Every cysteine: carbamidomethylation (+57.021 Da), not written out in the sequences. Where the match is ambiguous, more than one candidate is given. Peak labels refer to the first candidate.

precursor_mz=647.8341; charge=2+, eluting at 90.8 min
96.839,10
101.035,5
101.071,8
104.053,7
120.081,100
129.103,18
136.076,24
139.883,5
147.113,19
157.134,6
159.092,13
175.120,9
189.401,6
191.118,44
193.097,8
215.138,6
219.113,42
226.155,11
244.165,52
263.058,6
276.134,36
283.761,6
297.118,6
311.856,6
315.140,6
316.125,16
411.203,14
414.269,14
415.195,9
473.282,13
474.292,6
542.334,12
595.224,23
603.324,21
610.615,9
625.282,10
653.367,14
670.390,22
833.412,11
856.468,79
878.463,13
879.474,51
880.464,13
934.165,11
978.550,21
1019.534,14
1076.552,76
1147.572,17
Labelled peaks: 147.113 y1 | 244.165 y2 | 414.269 y4 | 542.334 y5 | 670.390 y6 | 856.468 y7 | 1019.534 y8 | 1076.552 y9 | 219.113 b2 | 276.134 b3 | 625.282 b5 | 129.103 y1-H2O | 226.155 y2-H2O | 653.367 y6-NH3 | 191.118 a2 | 101.071 imm. Q | 120.081 imm. F | 136.076 imm. Y | 159.092 imm. W
Candidate sequences:
1. FAGYWQQGLPK - 99%
Mods: none
Theoretical neutral mass: 1293.6506 Da
Error: +2.3 ppm
Intensity explained: 64%
Precursor neutral mass: 1293.654 Da

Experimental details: In terms of species, the sample is from Salmonella enterica subsp. enterica serovar Typhimurium str. 14028S. Experimental condition: strain: 14028s (NCTC 12023); genotype: wild type; material: whole cell lysate; treatment: growth temperature 20 °C; medium: LB medium. Protein cleavage by trypsin. Instrument = Q Exactive.